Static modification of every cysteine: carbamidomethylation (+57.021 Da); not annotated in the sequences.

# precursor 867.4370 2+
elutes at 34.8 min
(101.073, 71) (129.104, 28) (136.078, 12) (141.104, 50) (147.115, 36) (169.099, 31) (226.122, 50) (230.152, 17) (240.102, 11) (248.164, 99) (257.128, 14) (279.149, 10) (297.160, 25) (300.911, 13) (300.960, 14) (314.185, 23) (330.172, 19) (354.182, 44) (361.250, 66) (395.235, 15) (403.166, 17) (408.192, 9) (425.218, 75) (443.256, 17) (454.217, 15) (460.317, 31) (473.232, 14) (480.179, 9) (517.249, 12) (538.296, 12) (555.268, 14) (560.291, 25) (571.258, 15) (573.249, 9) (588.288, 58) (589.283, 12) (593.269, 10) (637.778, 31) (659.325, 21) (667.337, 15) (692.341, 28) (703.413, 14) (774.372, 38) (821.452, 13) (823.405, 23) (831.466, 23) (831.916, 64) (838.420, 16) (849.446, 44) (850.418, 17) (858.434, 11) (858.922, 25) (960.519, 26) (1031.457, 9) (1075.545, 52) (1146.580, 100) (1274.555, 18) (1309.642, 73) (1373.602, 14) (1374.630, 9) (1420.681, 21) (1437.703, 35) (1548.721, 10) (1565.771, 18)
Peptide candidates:
  APQQYADEQNEVITK | almost certain
Modified residues: none
Error: +18.8 ppm
Explained intensity: 79%
Backbone bonds with an ion: 13 of 14
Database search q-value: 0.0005
Protein's organism: Brochothrix thermosphacta
Observed mass: 1732.859 Da
Stretches of unproven order: N10-E11
Labelled peaks:
y10	1146.58
y2	248.16
b4	425.22
y11	1309.64
Q immonium	101.07
y3	361.25
y14^2	831.92
b5	588.29
y9	1075.55
internal PQ	226.12
a2	141.10
internal PQQ	354.18
y13-18^2	774.37
y1	147.12
y12	1437.70
y4	460.32
b2	169.10
y1-18	129.10
y8	960.52
a5	560.29
parent-17^2	858.92
b3	297.16
y14-17^2	823.41
y7	831.47
b6	659.33
y12-17	1420.68
y13	1565.77
b11	1274.56
y2-18	230.15
internal EVIT	443.26
b5-17	571.26
internal QQ	257.13
y6	703.41
b12	1373.60
Y immonium	136.08
internal PQQY	517.25
parent-18^2	858.43
b3-18	279.15
y13-17	1548.72
b9	1031.46
b4-17	408.19

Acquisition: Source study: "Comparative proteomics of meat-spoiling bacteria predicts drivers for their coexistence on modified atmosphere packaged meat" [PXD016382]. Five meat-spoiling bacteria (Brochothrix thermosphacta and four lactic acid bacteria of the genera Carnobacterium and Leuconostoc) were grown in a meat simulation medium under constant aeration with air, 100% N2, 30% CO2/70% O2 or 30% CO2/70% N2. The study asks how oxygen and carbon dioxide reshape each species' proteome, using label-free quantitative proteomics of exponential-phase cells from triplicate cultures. Experimental condition: material: bacterial cells; medium: meat simulation medium; time: exponential growth phase. Proteins were proteolysed with trypsin. MS2 spectra: HCD, acquired on Q Exactive HF-X.